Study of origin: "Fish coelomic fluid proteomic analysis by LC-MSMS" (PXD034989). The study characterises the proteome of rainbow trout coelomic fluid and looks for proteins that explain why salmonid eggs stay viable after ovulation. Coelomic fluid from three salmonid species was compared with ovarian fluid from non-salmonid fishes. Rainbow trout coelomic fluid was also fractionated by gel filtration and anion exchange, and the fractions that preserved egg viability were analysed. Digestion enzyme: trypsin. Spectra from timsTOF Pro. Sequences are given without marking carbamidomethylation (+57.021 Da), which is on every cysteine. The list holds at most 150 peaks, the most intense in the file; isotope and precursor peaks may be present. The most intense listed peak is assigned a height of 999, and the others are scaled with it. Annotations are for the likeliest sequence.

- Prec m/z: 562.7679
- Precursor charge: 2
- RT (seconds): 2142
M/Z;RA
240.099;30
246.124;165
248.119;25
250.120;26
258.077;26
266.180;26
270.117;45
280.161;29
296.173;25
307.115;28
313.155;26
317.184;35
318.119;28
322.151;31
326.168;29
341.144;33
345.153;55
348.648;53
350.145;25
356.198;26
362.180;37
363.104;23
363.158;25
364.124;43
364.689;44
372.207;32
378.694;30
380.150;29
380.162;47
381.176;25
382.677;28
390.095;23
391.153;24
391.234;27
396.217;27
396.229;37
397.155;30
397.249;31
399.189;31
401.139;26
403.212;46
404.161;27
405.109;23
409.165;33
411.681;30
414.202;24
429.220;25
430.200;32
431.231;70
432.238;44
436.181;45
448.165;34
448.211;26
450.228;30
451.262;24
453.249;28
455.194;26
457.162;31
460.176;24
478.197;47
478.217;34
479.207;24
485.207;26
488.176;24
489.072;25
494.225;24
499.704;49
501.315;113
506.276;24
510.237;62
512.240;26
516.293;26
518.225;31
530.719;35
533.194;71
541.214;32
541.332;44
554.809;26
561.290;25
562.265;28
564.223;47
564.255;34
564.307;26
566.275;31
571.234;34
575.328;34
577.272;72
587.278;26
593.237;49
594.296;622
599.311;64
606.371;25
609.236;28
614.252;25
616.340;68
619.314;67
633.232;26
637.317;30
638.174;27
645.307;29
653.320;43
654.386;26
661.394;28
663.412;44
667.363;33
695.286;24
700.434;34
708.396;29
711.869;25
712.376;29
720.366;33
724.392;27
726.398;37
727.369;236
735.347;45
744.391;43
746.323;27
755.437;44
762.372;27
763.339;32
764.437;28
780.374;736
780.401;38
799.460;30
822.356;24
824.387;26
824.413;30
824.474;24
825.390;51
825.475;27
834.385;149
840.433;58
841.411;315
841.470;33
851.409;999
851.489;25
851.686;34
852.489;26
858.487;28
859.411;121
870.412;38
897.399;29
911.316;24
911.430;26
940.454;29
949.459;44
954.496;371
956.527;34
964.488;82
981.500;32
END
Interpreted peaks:
431.231,y(3)+ +QQR
594.296,y(4)+ +Y
780.374,y(5)+ +W
851.409,y(6)+ +A
964.488,y(7)+ +L
345.153,b(3)+ +CLA
822.356,b(6)+ +WYQ
414.202,y(3)-NH3+
577.272,y(4)-NH3+
763.339,y(5)-NH3+
834.385,y(6)-NH3+
246.124,a(2)+
322.151,internal WY-CO
350.145,internal WY
432.238,y(3)+ 13C
ID: CLAWYQQR
Match confidence: secure, 99%
Runners-up: n/a
Modifications: only the fixed ones | Chemical formula: C50H73N15O13S | Monoisotopic mass: 1123.5233 Da | Bond coverage: 6 of 7 | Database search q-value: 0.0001 | Precursor neutral mass: 1123.521 Da | Residues whose order the peaks leave open: Q7-R8